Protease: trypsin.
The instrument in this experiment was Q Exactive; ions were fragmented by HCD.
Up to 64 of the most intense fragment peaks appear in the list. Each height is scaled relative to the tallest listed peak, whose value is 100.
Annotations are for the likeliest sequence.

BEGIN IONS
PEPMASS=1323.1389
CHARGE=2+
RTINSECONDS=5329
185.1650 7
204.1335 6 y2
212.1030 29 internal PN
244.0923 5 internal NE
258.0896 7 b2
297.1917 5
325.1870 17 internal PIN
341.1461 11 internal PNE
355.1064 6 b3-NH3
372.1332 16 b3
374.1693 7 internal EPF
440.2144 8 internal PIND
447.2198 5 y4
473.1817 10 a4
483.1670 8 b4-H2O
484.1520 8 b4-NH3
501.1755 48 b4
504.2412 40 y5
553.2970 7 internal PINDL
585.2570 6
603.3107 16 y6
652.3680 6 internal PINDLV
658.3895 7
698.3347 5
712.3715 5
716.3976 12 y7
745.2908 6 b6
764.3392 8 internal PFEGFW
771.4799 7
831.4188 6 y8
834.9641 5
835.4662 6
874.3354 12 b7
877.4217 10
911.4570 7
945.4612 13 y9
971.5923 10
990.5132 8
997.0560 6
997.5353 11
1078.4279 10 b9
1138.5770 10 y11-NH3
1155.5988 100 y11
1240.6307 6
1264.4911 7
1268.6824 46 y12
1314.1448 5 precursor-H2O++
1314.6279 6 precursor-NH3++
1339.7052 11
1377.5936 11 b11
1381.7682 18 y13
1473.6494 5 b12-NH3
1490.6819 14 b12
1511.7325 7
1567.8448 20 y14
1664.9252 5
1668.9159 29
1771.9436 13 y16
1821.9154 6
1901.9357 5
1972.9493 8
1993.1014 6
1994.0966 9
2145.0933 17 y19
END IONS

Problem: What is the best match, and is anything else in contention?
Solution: C(cam)PNEPFEGFWILPINDLVGNEGK
P(correct): 0.99

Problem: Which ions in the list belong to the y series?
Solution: y2, y4, y5, y6, y7, y8, y9, y11, y12, y13, y14, y16 and y19.

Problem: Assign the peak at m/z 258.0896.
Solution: The ion b2 accounts for m/z 258.0896: the first 2 residues (CP), charge 1+.

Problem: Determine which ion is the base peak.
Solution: It is y11 at m/z 1155.5988: the last 11 residues (PINDLVGNEGK), charge 1+.